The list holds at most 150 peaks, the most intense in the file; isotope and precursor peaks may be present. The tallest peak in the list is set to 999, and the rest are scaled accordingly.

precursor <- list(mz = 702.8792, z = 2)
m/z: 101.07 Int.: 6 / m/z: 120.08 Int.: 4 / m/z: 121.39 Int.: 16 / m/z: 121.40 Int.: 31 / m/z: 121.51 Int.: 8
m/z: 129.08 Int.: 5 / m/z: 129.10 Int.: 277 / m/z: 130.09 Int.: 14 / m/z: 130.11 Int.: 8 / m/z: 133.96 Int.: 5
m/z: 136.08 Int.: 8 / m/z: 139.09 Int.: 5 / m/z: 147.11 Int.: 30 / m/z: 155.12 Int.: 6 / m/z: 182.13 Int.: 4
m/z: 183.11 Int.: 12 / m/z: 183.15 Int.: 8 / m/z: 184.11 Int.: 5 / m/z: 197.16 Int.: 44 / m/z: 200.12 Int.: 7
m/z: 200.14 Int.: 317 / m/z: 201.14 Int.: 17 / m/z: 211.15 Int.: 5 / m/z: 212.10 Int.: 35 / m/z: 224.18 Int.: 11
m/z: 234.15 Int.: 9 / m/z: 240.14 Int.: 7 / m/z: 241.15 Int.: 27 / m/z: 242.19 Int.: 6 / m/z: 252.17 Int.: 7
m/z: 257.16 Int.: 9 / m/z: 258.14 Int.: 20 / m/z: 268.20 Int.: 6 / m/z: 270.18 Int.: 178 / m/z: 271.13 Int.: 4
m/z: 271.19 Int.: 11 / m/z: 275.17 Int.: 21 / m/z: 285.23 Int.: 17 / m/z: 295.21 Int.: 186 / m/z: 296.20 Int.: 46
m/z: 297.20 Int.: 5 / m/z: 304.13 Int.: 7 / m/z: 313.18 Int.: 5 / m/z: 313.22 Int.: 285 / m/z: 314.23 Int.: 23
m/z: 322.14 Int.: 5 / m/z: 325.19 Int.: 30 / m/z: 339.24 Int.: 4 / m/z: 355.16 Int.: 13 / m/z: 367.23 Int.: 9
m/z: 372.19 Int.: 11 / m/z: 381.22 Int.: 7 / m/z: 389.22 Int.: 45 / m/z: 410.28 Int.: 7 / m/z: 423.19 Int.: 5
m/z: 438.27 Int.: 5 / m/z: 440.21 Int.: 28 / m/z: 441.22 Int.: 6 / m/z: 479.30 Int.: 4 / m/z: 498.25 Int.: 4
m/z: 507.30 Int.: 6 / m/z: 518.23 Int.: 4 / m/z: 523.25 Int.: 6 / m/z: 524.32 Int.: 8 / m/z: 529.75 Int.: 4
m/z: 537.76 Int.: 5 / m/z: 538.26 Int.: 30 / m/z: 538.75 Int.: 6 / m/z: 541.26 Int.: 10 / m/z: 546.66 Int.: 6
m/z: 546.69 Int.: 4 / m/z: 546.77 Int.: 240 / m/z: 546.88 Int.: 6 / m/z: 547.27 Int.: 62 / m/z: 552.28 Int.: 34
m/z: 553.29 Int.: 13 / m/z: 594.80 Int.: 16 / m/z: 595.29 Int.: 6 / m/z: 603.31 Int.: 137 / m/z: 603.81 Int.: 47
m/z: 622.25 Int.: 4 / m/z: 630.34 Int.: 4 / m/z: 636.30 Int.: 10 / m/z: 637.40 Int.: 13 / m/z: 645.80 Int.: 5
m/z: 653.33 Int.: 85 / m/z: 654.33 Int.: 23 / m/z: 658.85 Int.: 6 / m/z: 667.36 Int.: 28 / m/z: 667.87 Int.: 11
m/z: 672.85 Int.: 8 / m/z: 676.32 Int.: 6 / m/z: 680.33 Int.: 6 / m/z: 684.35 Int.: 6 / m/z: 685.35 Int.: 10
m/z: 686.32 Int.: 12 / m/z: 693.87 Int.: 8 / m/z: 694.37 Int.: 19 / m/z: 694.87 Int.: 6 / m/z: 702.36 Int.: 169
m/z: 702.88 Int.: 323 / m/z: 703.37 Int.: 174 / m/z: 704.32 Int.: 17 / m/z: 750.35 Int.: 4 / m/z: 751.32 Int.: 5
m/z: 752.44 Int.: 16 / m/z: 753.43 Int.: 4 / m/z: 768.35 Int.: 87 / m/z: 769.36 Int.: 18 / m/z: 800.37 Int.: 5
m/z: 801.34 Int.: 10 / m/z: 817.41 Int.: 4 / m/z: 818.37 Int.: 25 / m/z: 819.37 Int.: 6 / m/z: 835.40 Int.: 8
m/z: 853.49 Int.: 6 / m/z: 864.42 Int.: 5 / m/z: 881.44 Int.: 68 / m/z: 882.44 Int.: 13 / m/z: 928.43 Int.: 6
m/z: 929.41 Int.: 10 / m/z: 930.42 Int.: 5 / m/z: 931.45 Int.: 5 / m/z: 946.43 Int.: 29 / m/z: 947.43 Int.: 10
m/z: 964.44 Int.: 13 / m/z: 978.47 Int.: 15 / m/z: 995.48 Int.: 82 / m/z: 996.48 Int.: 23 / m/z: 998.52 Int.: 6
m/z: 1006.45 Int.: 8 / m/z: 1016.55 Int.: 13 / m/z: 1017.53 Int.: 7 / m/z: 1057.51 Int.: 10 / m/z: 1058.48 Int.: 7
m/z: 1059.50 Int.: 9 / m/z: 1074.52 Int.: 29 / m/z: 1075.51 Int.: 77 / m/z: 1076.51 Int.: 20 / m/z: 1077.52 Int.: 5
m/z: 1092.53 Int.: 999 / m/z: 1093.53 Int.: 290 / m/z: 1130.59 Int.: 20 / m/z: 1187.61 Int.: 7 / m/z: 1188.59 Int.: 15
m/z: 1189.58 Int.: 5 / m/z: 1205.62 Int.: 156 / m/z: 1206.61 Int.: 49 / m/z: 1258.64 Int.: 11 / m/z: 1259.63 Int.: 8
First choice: AKLPNLDTYNQK
Conf.: 99%
Modified residues: none
Mass error: +2.1 ppm
Matched intensity: 83%
Cleavages seen: 11 of 11
From protein: DegT/DnrJ/EryC1/StrS aminotransferase (Celly_1620, F0RAA0)
Measured neutral mass: 1403.744 Da
Annotated peaks:
y1	147.11
y2	275.17
y3	389.22
y4	552.28
y5	653.33
y6	768.35
y7	881.44
y8	995.48
y8²⁺	498.25
y9	1092.53
y9²⁺	546.77
y10	1205.62
y10²⁺	603.31
y11²⁺	667.36
b2	200.14
b3	313.22
b4	410.28
b5	524.32
b6	637.40
b8	853.49
b9	1016.55
b10	1130.59
b11	1258.64
y1-H2O	129.10
y1-NH3	130.09
y2-H2O	257.16
y2-NH3	258.14
y3-NH3	372.19
y5-NH3	636.30
y6-NH3	751.32
y7-NH3	864.42
y9-H2O	1074.52
y9-NH3	1075.51
y9-H2O²⁺	537.76
y9-NH3²⁺	538.26
y10-H2O	1187.61
y10-NH3	1188.59
y10-NH3²⁺	594.80
y11-NH3²⁺	658.85
b2-H2O	182.13
b2-NH3	183.11
b3-H2O	295.21
b3-NH3	296.20
b5-NH3	507.30
a3	285.23
precursor-H2O²⁺	693.87
precursor-NH3²⁺	694.37
precursor²⁺	702.88
internal-PN-CO	184.11
internal-PN	212.10
internal-KL	242.19
internal-LPN	325.19
internal-KLP	339.24
internal-LPNL	438.27
internal-PNLD	440.21
internal-PNLDT	541.26
internal-PNLDTY	704.32
Imm-Q	101.07
Imm-Y	136.08
y1-H2O M+1	130.11
b2 M+1	201.14
b3-NH3 M+1	297.20
b3 M+1	314.23
internal-PNLD M+1	441.22
y9-NH3²⁺ M+1	538.75
y9²⁺ M+1	547.27
y10²⁺ M+1	603.81
y5 M+1	654.33
y11²⁺ M+1	667.87
precursor-NH3²⁺ M+1	694.87
precursor²⁺ M+1	703.37
y6 M+1	769.36
y7 M+1	882.44
y8 M+1	996.48
y9-NH3 M+1	1076.51
y9-NH3 M+2	1077.52
y9 M+1	1093.53
y10 M+1	1206.61

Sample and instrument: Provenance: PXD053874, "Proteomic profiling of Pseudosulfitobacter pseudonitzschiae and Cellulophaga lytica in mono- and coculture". The study covers Cellulophaga lytica and Pseudosulfitobacter pseudonitzschiae. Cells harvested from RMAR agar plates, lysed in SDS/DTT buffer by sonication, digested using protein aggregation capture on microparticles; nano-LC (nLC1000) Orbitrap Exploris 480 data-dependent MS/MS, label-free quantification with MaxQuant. Experimental condition: material: cells from agar colonies; medium: RMAR agar (1.2% agar). Proteins were proteolysed with trypsin. Precursors were fragmented using HCD; instrument: Orbitrap Exploris 480.